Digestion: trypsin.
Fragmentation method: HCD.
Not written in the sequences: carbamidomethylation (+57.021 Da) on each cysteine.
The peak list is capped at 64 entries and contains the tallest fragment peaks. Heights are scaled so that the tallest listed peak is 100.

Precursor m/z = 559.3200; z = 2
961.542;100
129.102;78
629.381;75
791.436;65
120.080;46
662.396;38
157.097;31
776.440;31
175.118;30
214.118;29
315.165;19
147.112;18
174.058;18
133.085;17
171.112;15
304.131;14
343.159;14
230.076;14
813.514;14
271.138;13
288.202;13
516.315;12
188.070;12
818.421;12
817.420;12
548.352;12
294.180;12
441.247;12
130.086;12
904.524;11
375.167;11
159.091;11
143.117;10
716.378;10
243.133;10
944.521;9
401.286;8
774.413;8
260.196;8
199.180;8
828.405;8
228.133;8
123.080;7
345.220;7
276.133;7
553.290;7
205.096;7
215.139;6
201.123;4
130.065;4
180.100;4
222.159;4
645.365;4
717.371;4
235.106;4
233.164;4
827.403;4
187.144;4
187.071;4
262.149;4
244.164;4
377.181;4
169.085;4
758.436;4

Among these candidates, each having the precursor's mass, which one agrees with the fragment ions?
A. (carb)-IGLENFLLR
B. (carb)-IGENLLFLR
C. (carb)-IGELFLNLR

(carb)-IGLENFLLR, labeled A. Count the b and y ions that match: 10 for A, 8 for B and 8 for C.

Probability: 99%
Matched peaks: {"Imm-F": 120.08, "a1": 129.10, "GL-CO internal": 143.12, "b1": 157.10, "GL internal": 171.11, "y1": 175.12, "b2": 214.12, "LE-CO internal": 215.14, "LE internal": 243.13, "y2": 288.20, "y3": 401.29, "y4": 548.35, "y5-NH3": 645.37, "y5": 662.40, "y6-NH3": 774.41, "y6": 791.44, "y7": 904.52, "y8-NH3": 944.52, "y8": 961.54}